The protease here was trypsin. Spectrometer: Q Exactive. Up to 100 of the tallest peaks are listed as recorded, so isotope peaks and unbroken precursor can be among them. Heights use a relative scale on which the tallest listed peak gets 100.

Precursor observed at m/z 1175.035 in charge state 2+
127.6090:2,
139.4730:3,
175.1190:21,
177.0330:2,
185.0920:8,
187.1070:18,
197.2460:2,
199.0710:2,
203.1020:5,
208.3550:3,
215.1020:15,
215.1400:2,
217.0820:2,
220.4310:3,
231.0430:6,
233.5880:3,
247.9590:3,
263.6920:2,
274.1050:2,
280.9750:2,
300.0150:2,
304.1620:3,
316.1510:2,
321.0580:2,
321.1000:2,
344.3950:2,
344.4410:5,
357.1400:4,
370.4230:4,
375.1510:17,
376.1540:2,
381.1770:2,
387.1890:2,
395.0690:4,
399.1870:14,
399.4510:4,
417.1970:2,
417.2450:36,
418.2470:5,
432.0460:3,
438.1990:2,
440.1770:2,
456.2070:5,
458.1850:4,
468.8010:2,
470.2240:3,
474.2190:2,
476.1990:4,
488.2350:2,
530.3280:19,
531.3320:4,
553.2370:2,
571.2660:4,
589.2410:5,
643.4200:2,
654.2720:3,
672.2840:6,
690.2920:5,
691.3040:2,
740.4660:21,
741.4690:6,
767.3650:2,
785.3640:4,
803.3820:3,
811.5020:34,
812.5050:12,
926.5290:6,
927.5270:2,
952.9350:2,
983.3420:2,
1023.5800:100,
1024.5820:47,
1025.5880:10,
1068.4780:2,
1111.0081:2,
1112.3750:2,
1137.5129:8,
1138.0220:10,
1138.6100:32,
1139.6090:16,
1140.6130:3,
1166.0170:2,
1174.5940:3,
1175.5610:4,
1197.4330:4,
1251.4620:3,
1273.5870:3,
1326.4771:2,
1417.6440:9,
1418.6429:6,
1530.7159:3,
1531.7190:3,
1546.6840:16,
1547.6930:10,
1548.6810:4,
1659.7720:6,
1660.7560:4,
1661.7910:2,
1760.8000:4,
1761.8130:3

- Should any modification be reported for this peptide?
  Yes, the peptide is modified: glutathionylation on C9.

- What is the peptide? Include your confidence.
  #1 DVTTGDTLC[Glutathione]DPDAPIILER (high, 90%)

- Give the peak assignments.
  175.1190 y1, 304.1620 y2, 417.2450 y3, 530.3280 y4, 643.4200 y5, 740.4660 y6, 811.5020 y7, 926.5290 y8, 1023.5800 y9, 1138.6100 y10, 1546.6840 y11, 1659.7720 y12, 1760.8000 y13, 215.1020 b2, 316.1510 b3, 417.1970 b4, 474.2190 b5, 589.2410 b6, 690.2920 b7, 803.3820 b8, 1326.4771 b10, 399.1870 b4-H2O, 456.2070 b5-H2O, 672.2840 b7-H2O, 785.3640 b8-H2O, 187.1070 a2, 1166.0170 precursor-H2O++, 185.0920 int. TT-H2O, 199.0710 int. DT-H2O, 203.1020 int. TT, 215.1400 int. TL, 217.0820 int. DT, 274.1050 int. TGD, 375.1510 int. TTGD, 381.1770 int. PDAP, 387.1890 int. GDTL, 376.1540 int. TTGD M+1, 418.2470 y3 M+1, 531.3320 y4 M+1, 741.4690 y6 M+1, 812.5050 y7 M+1, 927.5270 y8 M+1, 1024.5820 y9 M+1, 1025.5880 y9 M+2, 1139.6090 y10 M+1, 1140.6130 y10 M+2, 1547.6930 y11 M+1, 1761.8130 y13 M+1

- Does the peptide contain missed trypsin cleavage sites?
  No missed sites.

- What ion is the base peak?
  The identity of the m/z 1023.5800 peak is y9: the last 9 residues (PDAPIILER), charge 1+.